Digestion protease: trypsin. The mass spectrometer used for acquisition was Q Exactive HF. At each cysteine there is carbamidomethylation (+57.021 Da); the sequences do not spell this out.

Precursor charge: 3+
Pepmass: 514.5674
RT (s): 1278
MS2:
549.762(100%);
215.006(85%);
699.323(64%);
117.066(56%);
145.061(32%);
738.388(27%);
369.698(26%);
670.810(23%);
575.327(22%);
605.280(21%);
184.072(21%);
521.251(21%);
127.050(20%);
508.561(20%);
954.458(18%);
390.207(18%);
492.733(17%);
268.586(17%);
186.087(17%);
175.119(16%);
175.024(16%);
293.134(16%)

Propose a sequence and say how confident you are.
GSGGGQGSTN[Deamidated]YGKSQR (prob. 0.98)

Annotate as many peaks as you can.
a2 (117.066), b2-H2O (127.050), b2 (145.061), y1 (175.119), b3-H2O (184.072), internal-GQ (186.087), y6²⁺ (369.698), y3 (390.207), precursor-H2O³⁺ (508.561), y9²⁺ (521.251), y10²⁺ (549.762), y5 (575.327), y11-NH3²⁺ (605.280), y13²⁺ (670.810), y14²⁺ (699.323), y6 (738.388), y8 (954.458)

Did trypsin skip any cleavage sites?
The enzyme failed to cut after K13, giving a count of 1.

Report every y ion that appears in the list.
y1, y3, y5, y6, y8, y9, y10, y13 and y14.

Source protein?
Heterogeneous nuclear ribonucleoprotein A/B (Hnrnpab, Q99020), residues 259 to 274.